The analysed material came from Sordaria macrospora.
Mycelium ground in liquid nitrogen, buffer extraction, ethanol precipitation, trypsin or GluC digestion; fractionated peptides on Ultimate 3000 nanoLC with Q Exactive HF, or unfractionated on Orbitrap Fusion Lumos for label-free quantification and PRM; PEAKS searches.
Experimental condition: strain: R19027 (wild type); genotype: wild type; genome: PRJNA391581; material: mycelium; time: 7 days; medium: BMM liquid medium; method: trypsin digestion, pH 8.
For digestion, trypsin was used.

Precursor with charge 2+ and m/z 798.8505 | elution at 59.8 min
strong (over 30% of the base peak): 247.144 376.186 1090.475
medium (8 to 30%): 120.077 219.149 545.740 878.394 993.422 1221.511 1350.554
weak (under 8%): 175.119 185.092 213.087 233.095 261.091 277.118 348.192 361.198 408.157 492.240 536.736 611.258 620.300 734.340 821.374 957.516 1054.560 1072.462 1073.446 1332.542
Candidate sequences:
* VFEMPDGSNQMWR (firm)
Mods: none
Elemental formula: C69H101N19O21S2
Monoisotopic mass: 1595.6861 Da
Source protein: Actin-related protein 4 (SMACR_05805, A0A8S8ZLA6)
Residues: 318-330
Organism: Sordaria macrospora
Ion assignments: 1090.475 y9, 247.144 b2, 376.186 b3, 219.149 a2, 878.394 y7, 1221.511 y10, 545.740 y9^2, 1350.554 y11, 993.422 y8, 277.118 int. FE, 361.198 y2, 175.119 y1, 821.374 y6, 611.258 y10^2, 1073.446 y9-17, 408.157 int. FEM, 492.240 y3, 734.340 y5, 185.092 int. PD-28, 1332.542 y11-18, 213.087 int. PD, 233.095 int. EM-28, 620.300 y4, 348.192 a3, 261.091 int. EM, 536.736 y9-18^2, 1072.462 y9-18